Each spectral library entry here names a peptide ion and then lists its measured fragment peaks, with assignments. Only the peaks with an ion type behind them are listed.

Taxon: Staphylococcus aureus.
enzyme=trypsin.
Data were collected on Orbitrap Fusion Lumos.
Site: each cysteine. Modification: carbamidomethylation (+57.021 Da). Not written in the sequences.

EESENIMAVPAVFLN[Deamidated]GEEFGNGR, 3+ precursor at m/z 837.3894
120.081: 117 = imm. F
141.102: 33 = int PA-CO
169.097: 134 = int PA
175.119: 60 = y_1
268.165: 137 = int AVP
331.125: 24 = int SEN
403.206: 49 = y_4
415.234: 60 = int PAVF
550.274: 108 = y_5
571.199: 24 = b_5-H2O
679.316: 113 = y_6
684.285: 122 = b_6-H2O
702.295: 76 = b_6
808.361: 83 = y_7
833.336: 27 = b_7
865.380: 411 = y_8
886.363: 36 = b_8-H2O
887.354: 44 = b_8-NH3
904.372: 119 = b_8
962.397: 45 = y_9-H2O
963.385: 119 = y_9-NH3
980.406: 1000 = y_9
985.427: 35 = b_9-H2O
986.421: 74 = b_9-NH3
1003.439: 206 = b_9
1075.478: 53 = y_10-H2O
1093.489: 426 = y_10
1171.525: 41 = b_11
1222.551: 26 = y_11-H2O
1240.557: 298 = y_11
1339.624: 99 = y_12
1410.671: 28 = y_13
1489.699: 31 = y_14-H2O
1507.715: 231 = y_14
Conf.: 99%